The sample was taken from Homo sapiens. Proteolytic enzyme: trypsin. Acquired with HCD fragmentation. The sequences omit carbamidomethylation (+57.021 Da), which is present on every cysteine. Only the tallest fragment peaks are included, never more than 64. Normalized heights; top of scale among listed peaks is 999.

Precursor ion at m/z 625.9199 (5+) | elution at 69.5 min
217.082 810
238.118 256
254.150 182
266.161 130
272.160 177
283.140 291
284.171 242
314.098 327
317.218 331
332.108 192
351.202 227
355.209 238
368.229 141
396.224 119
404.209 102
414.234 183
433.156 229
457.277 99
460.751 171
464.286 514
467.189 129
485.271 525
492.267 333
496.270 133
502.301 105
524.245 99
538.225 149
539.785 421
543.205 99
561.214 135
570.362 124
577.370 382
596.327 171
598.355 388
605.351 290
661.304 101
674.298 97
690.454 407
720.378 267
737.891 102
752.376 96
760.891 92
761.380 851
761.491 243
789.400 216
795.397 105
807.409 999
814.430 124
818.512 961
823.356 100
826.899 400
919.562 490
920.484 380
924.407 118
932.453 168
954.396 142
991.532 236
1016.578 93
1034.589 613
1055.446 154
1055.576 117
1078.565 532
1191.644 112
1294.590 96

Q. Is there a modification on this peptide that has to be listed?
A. Yes, it is modified: deamidation on N8.

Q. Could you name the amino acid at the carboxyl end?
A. Lysine, symbol K.

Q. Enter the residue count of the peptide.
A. Peptide length = 30 residues.

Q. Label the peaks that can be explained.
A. 284.171 y2 +HK; 355.209 y3 +A; 492.267 y4 +H; 605.351 y5 +L; 720.378 y6 +D; 807.409 y7 +S; 404.209 y7^2+; 460.751 y8^2+ +L; 991.532 y9 +A; 496.270 y9^2+; 1078.565 y10 +S; 539.785 y10^2+; 1191.644 y11 +L; 596.327 y11^2+; 414.234 b4; 485.271 b5 +A; 598.355 b6 +L; 814.430 b8 +TN[+0.9840]; 1055.576 b11 +AVA; 761.380 b15^2+; 826.899 b16^2+ +M; 932.453 b18^2+ +PN; 266.161 y2-H2O; 789.400 y7-H2O; 396.224 b4-H2O; 752.376 b15-H2O^2+; 457.277 a5; 570.362 a6; 217.082 TN[+0.9840] internal; 254.150 ALS-H2O internal; 272.160 ALS internal; 283.140 PNA internal; 467.189 HVDD internal

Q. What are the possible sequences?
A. KVADALTN[+0.9840]AVAHVDDMPNALSALSDLHAHK (confidence 95%)

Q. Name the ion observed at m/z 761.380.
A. m/z 761.380 is labelled b15^2+, which refers to the first 15 residues (KVADALTNAVAHVDD), charge 2+.

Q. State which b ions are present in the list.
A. b4, b5, b6, b8, b11, b15, b16 and b18.

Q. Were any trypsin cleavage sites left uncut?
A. 1; cleavage was missed after K1.

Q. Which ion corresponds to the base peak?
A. mz=807.409; ion=y7; description=the last 7 residues (SDLHAHK), charge 1+